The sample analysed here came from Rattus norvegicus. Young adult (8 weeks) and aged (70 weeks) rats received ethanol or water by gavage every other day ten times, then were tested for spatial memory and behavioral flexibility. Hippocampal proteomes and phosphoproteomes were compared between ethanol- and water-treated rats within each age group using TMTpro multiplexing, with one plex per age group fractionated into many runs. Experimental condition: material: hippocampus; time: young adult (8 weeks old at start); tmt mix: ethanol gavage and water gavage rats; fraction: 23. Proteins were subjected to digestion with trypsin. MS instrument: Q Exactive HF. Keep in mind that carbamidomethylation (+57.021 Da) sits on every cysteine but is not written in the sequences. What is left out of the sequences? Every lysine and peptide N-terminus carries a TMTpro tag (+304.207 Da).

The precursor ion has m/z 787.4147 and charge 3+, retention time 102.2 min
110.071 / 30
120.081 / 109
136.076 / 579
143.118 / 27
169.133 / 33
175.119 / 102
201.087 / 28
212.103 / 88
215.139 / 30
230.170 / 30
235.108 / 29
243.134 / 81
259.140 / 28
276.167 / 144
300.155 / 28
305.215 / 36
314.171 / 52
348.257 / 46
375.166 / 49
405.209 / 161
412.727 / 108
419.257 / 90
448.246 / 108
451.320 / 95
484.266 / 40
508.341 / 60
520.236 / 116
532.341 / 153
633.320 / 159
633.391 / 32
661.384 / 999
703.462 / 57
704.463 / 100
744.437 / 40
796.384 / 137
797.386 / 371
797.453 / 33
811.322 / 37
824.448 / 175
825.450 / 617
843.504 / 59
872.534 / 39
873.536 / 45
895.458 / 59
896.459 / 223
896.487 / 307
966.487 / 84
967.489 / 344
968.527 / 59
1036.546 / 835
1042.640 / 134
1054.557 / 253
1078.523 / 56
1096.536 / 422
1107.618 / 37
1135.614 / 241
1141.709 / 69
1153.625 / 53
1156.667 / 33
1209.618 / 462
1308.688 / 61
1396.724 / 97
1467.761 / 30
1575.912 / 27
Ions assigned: 136.076 -> imm Y, 175.119 -> y1+, 201.087 -> internal EA, 215.139 -> internal IE-CO, 235.108 -> internal YA, 243.134 -> internal IE, 259.140 -> y2-NH3+, 276.167 -> y2+, 300.155 -> internal EAV, 305.215 -> cleaved tag, 314.171 -> internal LEA, 405.209 -> y3+, 419.257 -> b1+, 520.236 -> y4+, 532.341 -> b2+, 633.320 -> y5+, 633.391 -> a3+, 661.384 -> b3+, 796.384 -> y6+, 824.448 -> b4+, 895.458 -> y7+, 966.487 -> y8+
Hits:
1. NIEYAASVLEAVYIDETR: 99%
Theoretical neutral mass: 2359.2232 Da | Matched intensity: 36% | Bonds covered: 12 of 17 | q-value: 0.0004 | Observed mass: 2359.222 Da | Order not fixed by the main ion series: A5-E10